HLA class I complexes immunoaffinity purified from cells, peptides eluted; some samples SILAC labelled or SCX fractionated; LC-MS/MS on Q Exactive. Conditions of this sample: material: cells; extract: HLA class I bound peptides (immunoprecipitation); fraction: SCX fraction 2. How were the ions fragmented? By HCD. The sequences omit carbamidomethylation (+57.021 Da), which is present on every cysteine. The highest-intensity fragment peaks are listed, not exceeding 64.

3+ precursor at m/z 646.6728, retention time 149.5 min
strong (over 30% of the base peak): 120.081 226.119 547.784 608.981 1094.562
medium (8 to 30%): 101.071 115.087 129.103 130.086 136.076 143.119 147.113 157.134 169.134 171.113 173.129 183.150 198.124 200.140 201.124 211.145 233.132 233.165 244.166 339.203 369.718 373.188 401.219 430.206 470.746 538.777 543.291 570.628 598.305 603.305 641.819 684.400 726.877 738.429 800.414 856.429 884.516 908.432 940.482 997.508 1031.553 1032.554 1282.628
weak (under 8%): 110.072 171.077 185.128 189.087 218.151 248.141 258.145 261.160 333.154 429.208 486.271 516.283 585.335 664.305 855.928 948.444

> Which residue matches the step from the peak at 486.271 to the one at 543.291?
The peaks are 57.020 apart, matching glycine (G) with residue mass 57.021.

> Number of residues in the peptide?
19 residues.

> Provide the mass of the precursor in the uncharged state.
In daltons, 1936.997, from (m/z − 1.00728) × 3.

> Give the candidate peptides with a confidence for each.
LPQFGISTPGSDLHVNAKG (prob. 99%)

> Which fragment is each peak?
y11^2: 547.784
y11: 1094.562
int(PQ): 226.119
y18^3: 608.981
immonium F: 120.081
immonium Q: 101.071
a2: 183.150
y16^2: 800.414
int(PQF): 373.188
y10: 997.508
y15^2: 726.877
b2: 211.145
y13^2: 641.819
b5: 543.291
int(GI-CO): 143.119
b3: 339.203
int(IS-CO): 173.129
y13: 1282.628
y7^2: 369.718
int(IS): 201.124
y12^2: 598.305
int(GI): 171.113
int(PQ-CO): 198.124
y11-H2O^2: 538.777
int(AK): 200.140
y9: 940.482
y7: 738.429
int(PQFG): 430.206
y17-NH3^2 iso1: 856.429
y9^2: 470.746
b4: 486.271
int(ST-H2O): 171.077
int(ST): 189.087
immonium H: 110.072
int(QFG): 333.154
y17-NH3^2: 855.928
y3-NH3: 258.145